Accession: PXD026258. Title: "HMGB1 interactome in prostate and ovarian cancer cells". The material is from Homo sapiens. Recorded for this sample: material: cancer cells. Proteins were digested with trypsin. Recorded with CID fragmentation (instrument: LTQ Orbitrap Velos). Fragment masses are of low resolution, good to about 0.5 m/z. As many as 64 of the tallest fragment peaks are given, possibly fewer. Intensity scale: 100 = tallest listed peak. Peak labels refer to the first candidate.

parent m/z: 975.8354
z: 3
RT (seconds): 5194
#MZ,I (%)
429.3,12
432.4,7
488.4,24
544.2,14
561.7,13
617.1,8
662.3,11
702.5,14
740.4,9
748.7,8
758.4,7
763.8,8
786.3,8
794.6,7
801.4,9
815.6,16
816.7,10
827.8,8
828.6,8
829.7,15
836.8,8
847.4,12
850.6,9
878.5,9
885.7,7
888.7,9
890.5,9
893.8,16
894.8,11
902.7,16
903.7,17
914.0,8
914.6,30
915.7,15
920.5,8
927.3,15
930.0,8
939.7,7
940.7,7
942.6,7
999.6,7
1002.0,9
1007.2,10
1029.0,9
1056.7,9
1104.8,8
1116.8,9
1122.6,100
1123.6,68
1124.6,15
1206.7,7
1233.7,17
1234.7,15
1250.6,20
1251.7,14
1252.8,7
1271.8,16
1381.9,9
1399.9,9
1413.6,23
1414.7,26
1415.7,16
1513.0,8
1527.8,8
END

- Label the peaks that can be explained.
  1122.6,y10
1123.6,y10 isotope
914.6,b8
488.4,y9^2
1413.6,y12
1250.6,y11
1233.7,y11-NH3
1271.8,b12
902.7,b16^2
815.6,b7
1234.7,y11-NH3 isotope
829.7,b15-H2O^2
915.7,b8 isotope
702.5,b6
1251.7,y11 isotope
662.3,y6
816.7,b7 isotope
1399.9,b13
878.5,y8
763.8,y13^2
1513.0,b14
432.4,y4

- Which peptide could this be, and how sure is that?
  1. IKLMSELVSNGVQIYQFPTDDDTIAK (0.99)

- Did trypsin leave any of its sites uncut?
  The sequence shows 1: after K2.

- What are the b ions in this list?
  b6, b7, b8, b12, b13, b14 and b16.